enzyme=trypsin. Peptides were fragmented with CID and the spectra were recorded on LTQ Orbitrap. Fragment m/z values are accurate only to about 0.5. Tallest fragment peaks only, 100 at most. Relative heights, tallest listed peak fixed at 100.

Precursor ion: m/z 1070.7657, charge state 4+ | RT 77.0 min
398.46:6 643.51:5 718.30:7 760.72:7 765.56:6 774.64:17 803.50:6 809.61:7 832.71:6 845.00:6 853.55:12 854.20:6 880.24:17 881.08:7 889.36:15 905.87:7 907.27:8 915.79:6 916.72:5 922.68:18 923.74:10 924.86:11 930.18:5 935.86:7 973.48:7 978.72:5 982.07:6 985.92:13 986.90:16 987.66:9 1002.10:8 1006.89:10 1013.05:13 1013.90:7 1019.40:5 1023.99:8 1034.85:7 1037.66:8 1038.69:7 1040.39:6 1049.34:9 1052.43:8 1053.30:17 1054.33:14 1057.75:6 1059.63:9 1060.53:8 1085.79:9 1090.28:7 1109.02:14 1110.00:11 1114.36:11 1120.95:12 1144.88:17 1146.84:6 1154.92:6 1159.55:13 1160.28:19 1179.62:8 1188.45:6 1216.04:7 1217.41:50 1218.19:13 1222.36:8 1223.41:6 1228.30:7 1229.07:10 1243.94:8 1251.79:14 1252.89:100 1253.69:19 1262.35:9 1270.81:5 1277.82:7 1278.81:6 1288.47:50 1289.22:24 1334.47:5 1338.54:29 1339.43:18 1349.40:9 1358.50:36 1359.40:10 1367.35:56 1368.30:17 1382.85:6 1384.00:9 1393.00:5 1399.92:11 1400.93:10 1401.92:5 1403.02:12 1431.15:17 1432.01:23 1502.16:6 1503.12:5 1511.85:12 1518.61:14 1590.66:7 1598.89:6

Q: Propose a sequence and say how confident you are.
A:
* IHFISPNIYC[Carbamidomethyl]C[Propionamide]GAGTAADTDMTTQLISSNLELHSLTTGR - probable, 85%

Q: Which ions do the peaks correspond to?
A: y23(2+) = 1252.89, y26(2+) = 1367.35, y22(2+) = 1217.41, y24(2+) = 1288.47, b8 = 922.68, y28(2+) = 1431.15, b13(2+) = 774.64, y29(2+) = 1518.61, y20(2+) = 1109.02, y21(2+) = 1159.55, y27(2+) = 1403.02, b28-H2O(2+) = 1511.85, b15(2+) = 853.55, b8 13C = 923.74, b7 = 809.61, b20(2+) = 1090.28, b18(2+) = 982.07

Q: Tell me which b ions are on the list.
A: b7, b8, b13, b15, b18 and b20.

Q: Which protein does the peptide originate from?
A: Proteasome subunit beta type-7 (Psmb7, P70195), residues 77 to 115.